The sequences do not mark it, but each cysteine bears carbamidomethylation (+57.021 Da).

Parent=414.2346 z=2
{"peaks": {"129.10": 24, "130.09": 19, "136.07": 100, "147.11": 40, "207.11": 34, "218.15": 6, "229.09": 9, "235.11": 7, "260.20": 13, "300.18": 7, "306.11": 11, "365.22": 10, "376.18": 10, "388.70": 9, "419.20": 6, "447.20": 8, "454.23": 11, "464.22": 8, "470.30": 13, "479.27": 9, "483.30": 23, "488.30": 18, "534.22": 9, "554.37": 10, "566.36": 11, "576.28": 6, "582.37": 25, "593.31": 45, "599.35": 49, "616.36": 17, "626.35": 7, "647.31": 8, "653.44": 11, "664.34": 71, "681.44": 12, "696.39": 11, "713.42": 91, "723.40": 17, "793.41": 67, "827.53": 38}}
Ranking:
1. NPQEVLK (prob. 99%)
Chemical formula: C36H62N10O12 | Precursor error: -0.3 ppm | Cleavages seen: 5 of 6 | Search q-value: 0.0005 | Neutral mass: 826.455 Da | Stretches of unproven order: E4-V5
Annotated peaks: 147.11 y1; 260.20 y2; 488.30 y4; 616.36 y5; 713.42 y6; 129.10 y1-H2O; 130.09 y1-NH3; 470.30 y4-H2O; 696.39 y6-NH3; 454.23 internal PQEV

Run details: The sample was sourced from Drosophila melanogaster. Experimental condition: strain: S2 cells; material: nuclear extract; extract: immunoprecipitation eluate. The sample was digested using trypsin. Instrument = Orbitrap Fusion Lumos.